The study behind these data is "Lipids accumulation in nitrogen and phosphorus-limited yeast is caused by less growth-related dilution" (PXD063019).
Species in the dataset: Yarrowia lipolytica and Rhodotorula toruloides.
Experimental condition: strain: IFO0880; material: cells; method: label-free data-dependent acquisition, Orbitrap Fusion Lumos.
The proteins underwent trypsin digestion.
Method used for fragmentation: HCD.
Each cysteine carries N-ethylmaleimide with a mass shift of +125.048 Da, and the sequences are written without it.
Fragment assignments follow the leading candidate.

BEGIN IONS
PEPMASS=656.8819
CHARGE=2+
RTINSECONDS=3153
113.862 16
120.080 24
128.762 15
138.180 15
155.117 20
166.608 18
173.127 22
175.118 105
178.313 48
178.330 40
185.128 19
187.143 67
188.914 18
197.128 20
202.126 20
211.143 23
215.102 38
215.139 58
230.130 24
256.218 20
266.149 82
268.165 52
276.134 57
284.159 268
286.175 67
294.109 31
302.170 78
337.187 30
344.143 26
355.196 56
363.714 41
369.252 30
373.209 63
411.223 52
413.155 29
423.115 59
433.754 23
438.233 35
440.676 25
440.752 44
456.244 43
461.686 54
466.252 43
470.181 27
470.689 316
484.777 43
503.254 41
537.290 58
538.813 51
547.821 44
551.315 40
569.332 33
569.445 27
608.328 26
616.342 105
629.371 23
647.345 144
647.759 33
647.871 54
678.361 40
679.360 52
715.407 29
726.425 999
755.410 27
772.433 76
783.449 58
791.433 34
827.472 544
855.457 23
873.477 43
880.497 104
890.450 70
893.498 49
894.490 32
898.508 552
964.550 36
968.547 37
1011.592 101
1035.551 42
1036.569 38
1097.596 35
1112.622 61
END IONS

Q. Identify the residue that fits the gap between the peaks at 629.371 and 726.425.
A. The gap equals 97.054 and corresponds to proline (P), which has a residue mass of 97.053.

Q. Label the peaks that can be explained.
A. {"y1 +R": 175.118, "y6": 629.371, "y7 +P": 726.425, "y7^2+": 363.714, "y8 +T": 827.472, "y9 +A": 898.508, "y10 +L": 1011.592, "b3 +LST": 302.170, "y9-18": 880.497, "y9-18^2+": 440.752, "y11-18^2+": 547.821, "b3-18": 284.159, "b6-18": 569.332, "a2": 173.127, "precursor-18^2+": 647.871, "int LA": 185.128, "int TL-28": 187.143, "int TL-18": 197.128, "int TL": 215.139, "int TLA-18": 268.165, "int TLA": 286.175, "int STLA": 373.209}

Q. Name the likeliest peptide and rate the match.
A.
#1 LSTLATPAAQLAR (0.99)

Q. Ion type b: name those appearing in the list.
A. b3.

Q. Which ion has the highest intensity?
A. Assignment for m/z 726.425: y7, i.e. the last 7 residues (PAAQLAR), charge 1+.